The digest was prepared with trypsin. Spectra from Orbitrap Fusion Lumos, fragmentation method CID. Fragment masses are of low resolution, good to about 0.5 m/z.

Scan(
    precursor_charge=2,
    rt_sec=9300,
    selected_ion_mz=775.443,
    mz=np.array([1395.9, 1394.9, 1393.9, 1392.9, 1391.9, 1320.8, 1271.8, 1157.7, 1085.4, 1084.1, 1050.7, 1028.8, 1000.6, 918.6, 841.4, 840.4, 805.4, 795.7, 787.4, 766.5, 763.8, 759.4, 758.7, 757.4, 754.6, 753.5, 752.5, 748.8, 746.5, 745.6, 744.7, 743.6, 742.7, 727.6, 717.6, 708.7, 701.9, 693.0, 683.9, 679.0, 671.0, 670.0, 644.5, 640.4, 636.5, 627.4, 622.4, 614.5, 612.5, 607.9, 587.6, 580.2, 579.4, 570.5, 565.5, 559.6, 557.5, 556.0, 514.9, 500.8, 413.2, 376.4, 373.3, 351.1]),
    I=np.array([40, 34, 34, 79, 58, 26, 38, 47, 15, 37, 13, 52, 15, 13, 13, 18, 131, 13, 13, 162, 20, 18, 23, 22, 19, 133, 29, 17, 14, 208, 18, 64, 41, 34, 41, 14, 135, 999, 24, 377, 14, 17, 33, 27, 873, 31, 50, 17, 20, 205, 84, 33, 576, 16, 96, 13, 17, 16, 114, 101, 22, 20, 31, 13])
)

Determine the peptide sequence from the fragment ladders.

A neutral mass of 1548.871 Da follows from the precursor at m/z 775.443 with charge 2+.

b-ion series, N-terminus onward, starting at 1.007 (a proton):
b1 587.6: +586.6 = K(+229.16) with the terminal +229.16
b2 644.5: +56.9 = G
b3 745.6: +101.1 = T
b5 1028.8: +283.2 = a gap (could be P + W, in either order)
b6 1157.7: +128.9 = E
b(n) 1271.8: +114.1 = perhaps N, or G + G
Between the last b ion and the whole peptide (MH+ - H2O): 260.1 = a gap (could be E + M, or F + L/I, or L/I + M(+15.99), or P + Y, in either order)

Putting the steps together: (tmt)-K(tmt)GT[283.2]E[114.1][260.1]. This is not a full sequence.

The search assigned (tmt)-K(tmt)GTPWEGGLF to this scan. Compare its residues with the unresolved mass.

PW accounts for the 283.2 gap (calc. 283.132).
GG accounts for the 114.1 gap (calc. 114.043).
LF accounts for the 260.1 gap (calc. 260.152).
Calculated mass 1548.871 Da; observed 1548.871 Da.

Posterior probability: 0.99
Fragment assignments: 805.4 is y(7)+; 587.6 is b(1)+; 644.5 is b(2)+; 745.6 is b(3)+; 1028.8 is b(5)+; 514.9 is b(5)++; 1157.7 is b(6)+; 579.4 is b(6)++; 607.9 is b(7)++; 1271.8 is b(8)+; 636.5 is b(8)++; 693.0 is b(9)++; 376.4 is y(4)-NH3+; 727.6 is b(3)-H2O+; 717.6 is a(3)+; 766.5 is p-H2O++; 746.5 is b(3)+ iso1